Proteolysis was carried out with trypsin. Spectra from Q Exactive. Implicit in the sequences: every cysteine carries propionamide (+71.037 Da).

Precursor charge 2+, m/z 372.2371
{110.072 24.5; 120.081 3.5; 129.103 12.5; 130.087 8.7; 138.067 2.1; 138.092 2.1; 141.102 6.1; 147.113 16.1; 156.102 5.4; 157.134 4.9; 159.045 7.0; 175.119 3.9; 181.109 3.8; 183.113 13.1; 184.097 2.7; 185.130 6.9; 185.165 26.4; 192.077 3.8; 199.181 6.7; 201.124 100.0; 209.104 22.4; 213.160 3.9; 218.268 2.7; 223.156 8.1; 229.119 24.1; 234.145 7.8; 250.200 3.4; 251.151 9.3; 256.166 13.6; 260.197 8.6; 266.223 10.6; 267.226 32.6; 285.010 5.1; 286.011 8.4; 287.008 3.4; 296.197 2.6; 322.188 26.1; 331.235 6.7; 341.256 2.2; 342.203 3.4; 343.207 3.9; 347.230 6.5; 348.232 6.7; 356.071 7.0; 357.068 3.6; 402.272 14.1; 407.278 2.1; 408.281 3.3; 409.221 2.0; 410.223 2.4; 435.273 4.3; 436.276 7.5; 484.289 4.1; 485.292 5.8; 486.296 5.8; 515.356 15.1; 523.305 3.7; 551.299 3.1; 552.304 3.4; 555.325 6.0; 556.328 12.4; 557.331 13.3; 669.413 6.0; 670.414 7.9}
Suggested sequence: DLLAAIK
ID confidence: 70%
Not ruled out: LDLAALK - 15%
Observed mass: 742.460 Da
Peak assignments for the leading candidate: y1-18 129.103, y1-17 130.087, y1 147.113, a2 201.124, b2 229.119, LAA internal 256.166, y2 260.197, y3 331.235, b3 342.203, y4 402.272, y5 515.356